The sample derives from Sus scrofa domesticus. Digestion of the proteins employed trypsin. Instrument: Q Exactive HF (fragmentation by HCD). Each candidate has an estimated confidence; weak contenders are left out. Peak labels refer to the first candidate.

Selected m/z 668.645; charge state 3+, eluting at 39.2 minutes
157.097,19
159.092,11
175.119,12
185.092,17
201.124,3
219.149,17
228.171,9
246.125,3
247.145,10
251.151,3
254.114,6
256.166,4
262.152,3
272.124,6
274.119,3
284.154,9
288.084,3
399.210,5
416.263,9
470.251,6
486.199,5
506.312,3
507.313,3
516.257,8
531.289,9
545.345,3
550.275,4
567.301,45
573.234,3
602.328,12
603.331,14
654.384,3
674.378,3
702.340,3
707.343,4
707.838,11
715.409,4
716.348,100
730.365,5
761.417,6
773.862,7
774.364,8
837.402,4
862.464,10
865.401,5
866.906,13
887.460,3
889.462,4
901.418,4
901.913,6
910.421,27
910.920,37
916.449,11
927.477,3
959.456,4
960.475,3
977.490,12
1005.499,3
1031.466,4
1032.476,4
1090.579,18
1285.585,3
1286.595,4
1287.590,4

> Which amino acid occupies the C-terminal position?
Arginine (R)

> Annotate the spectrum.
  175.119 y1
  262.152 y2
  399.210 y3
  470.251 y4
  567.301 y5
  284.154 y5^2+
  730.365 y6
  916.449 y7
  1031.466 y8
  716.348 y11^2+
  773.862 y12^2+
  866.906 y13^2+
  910.421 y14^2+
  185.092 b2
  272.124 b3
  573.234 b5
  550.275 y5-NH3
  707.343 y11-H2O^2+
  707.838 y11-NH3^2+
  901.418 y14-H2O^2+
  901.913 y14-NH3^2+
  254.114 b3-H2O
  157.097 a2
  246.125 internal SW-CO
  274.119 internal SW
  486.199 internal PSWD
  516.257 internal DPFR
  702.340 internal PFRDW
  865.401 internal PFRDWY
  159.092 immonium W
  774.364 y12^2+ isotope
  910.920 y14^2+ isotope
  1032.476 y8 isotope

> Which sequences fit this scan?
* SPSWDPFRDWYPAHSR | 99%